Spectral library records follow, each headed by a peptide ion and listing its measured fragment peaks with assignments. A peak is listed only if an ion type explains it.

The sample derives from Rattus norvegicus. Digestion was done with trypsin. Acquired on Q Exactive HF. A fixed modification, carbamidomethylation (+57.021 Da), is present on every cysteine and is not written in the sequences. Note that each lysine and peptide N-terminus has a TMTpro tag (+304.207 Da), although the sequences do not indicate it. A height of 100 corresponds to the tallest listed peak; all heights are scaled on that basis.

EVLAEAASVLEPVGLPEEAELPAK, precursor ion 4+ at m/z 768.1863
169.133 4 PV-CO internal
197.128 3 PV internal
201.087 7 AE internal
227.103 6 EP internal
243.134 3 LE internal
254.150 11 PVG internal
356.145 9 PEE internal
367.234 6 PVGL internal
427.182 6 PEEA internal
451.320 17 y1
522.357 12 y2
533.325 6 b2
556.224 11 PEEAE internal
619.409 100 y3
646.409 21 b3
669.309 7 PEEAEL internal
717.446 33 b4
732.494 11 y4
846.489 57 b5
861.536 4 y5
917.526 42 b6
932.573 4 y6
988.563 20 b7
1057.584 50 b8-H2O
1075.595 14 b8
1156.653 20 b9-H2O
1287.713 20 y9
1416.790 9 b11
1653.937 5 y13
Estimated confidence: secure

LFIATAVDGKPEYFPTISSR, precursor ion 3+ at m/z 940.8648
175.119 9 y1
305.214 15 tag ion
349.183 8 y3
390.303 10 a1
418.298 36 b1
565.367 34 b2
660.368 33 y6
678.451 31 b3
749.488 24 b4
807.436 16 y7
850.536 13 b5
903.563 9 b6-H2O
921.573 12 b6
970.499 20 y8
1020.642 10 b7
1135.669 27 b8
1196.594 100 y10
1596.997 11 a10
1624.992 49 b10
1685.917 86 y12
1800.945 18 y13
1851.083 8 b12
1900.014 11 y14
2014.150 9 b13
2072.098 13 y16
2143.135 18 y17
2256.220 11 y18
Estimated confidence: secure

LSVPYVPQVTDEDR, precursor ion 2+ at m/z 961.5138
175.119 20 y1
226.118 4 PQ internal
290.146 6 y2
305.214 9 tag ion
325.187 4 VPQ internal
390.303 9 a1
418.298 25 b1
419.188 18 y3
487.320 6 b2-H2O
505.330 38 b2
576.404 14 a3
586.388 13 b3-H2O
604.399 40 b3
864.515 15 b5
935.588 4 a6
942.417 7 y8-NH3
959.443 39 y8
963.583 20 b6
1058.511 6 y9
1221.574 5 y10
1318.627 100 y11
1417.696 11 y12
1504.728 29 y13
Estimated confidence: secure

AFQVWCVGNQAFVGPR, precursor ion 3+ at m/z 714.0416
120.081 43 immonium F
159.092 77 immonium W
175.119 10 y1
305.214 11 tag ion
329.193 22 y3
348.257 9 a1
376.252 23 b1
428.262 11 y4
523.320 27 b2
575.330 15 y5
623.384 10 a3
646.368 21 y6
651.379 100 b3
722.453 14 a4
750.447 93 b4
774.427 13 y7
888.469 17 y8
936.527 24 b5
945.490 84 y9
1044.559 43 y10
1096.557 11 b6
1204.589 41 y11
1390.669 12 y12
Estimated confidence: secure

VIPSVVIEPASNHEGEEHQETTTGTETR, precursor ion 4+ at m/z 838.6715
110.071 8 immonium H
276.167 8 y2
404.283 11 b1
517.367 35 b2
683.441 25 b4-H2O
701.452 26 b4
765.372 8 y7
782.510 18 b5-H2O
800.520 57 b5
866.420 17 y8
899.588 37 b6
995.463 14 y9
1012.672 5 b7
1123.522 11 y10
1260.581 13 y11
1389.624 6 y12
1575.688 15 y14
1704.729 8 y15
1841.789 13 y16
1955.830 5 y17
2042.865 13 y18
2113.903 8 y19
2192.930 29 y20-H2O
2210.955 100 y20
2321.986 26 y21-H2O
2339.993 10 y21
2453.084 11 y22
Estimated confidence: secure